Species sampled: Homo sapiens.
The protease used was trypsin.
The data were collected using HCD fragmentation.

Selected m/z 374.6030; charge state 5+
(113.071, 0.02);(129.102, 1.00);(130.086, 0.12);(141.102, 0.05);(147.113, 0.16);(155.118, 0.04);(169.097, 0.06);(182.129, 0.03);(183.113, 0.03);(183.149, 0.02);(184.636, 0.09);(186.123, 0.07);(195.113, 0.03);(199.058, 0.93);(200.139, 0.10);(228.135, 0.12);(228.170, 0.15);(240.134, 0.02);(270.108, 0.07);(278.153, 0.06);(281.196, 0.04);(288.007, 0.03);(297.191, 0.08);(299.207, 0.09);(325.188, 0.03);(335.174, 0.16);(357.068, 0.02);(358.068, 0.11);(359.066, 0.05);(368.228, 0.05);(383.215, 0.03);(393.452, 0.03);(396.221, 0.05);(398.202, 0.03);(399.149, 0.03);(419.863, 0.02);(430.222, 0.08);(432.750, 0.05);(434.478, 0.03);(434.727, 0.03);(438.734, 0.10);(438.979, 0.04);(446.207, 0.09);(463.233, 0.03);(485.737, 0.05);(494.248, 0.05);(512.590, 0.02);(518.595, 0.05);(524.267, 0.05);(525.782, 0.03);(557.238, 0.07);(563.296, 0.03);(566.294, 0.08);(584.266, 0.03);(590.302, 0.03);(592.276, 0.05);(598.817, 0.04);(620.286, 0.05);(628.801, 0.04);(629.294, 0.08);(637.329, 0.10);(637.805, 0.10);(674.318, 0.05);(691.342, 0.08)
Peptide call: VKAPAKPGDEGKVEQGMK (confidence 99%)
Molecular formula: C80H137N23O26S
Theoretical neutral mass: 1867.9826 Da
Bonds covered: 12 of 17
Species: Homo sapiens
Measured neutral mass: 1867.979 Da
Labelled peaks: 147.11 -> y1; 278.15 -> y2; 335.17 -> y3; 463.23 -> y4; 592.28 -> y5; 691.34 -> y6; 438.73 -> y8^2; 637.81 -> y12^2; 524.27 -> y15^3; 228.17 -> b2; 299.21 -> b3; 432.75 -> b9^2; 525.78 -> b11^2; 129.10 -> y1-H2O; 130.09 -> y1-NH3; 446.21 -> y4-NH3; 674.32 -> y6-NH3; 430.22 -> y8-NH3^2; 494.25 -> y9-H2O^2; 628.80 -> y12-H2O^2; 629.29 -> y12-NH3^2; 281.20 -> b3-H2O; 141.10 -> b3-H2O^2; 240.13 -> internal APA; 270.11 -> internal PGD; 297.19 -> internal KAP; 368.23 -> internal KAPA; 398.20 -> internal KPGD; 399.15 -> internal PGDE; 566.29 -> internal PAKPGD; 584.27 -> internal PGDEGK